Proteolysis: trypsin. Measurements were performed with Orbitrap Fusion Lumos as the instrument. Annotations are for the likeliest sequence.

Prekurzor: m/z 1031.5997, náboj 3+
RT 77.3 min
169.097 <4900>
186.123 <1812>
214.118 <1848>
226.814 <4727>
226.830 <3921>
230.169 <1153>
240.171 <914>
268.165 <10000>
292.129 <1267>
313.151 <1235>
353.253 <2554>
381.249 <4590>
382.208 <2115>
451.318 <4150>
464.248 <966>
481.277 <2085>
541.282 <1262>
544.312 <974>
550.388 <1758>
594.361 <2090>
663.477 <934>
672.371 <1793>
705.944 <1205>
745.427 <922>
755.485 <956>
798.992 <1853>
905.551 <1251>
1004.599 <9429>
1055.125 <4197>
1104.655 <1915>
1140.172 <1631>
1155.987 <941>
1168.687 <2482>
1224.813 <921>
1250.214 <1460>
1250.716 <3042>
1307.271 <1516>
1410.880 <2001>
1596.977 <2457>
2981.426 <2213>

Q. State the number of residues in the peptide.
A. The peptide is 24 residues long.

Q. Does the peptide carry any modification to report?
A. Yes, modified as follows: a TMTpro tag on K20 and a TMTpro tag on K24.

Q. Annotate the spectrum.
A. 451.318 (y1 +K(+304.21)), 550.388 (y2 +V), 663.477 (y3 +I), 1224.813 (y5 +K(+304.21)E), 1410.880 (y7 +GE), 705.944 (y7++), 755.485 (y8++ +V), 1596.977 (y9 +S), 798.992 (y9++), 905.551 (y11++ +NV), 1004.599 (y13++ +PT), 1055.125 (y14++ +T), 1104.655 (y15++ +V), 1140.172 (y16++ +A), 1168.687 (y17++ +G), 1250.214 (y18++ +Y), 214.118 (b2 +NV), 382.208 (b4 +PA), 481.277 (b5 +V), 594.361 (b6 +I), 464.248 (b5-NH3), 186.123 (a2), 169.097 (int PA), 268.165 (int VPA), 292.129 (int YGA), 313.151 (int PTN), 381.249 (int PAVI), 544.312 (int PAVIY), 1250.716 (y18++ iso1)

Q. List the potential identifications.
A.
- NVPAVIYGAVTPTNVSVGEK(+304.21)EIVK(+304.21) [near certain]

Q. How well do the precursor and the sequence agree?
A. The m/z should be 1031.5999 in theory, so the error is -0.2 ppm.

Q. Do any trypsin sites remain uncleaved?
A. Number missed: 1, directly after K20.

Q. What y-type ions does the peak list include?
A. y1, y2, y3, y5, y7, y8, y9, y11, y13, y14, y15, y16, y17 and y18.

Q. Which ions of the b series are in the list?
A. b2, b4, b5 and b6.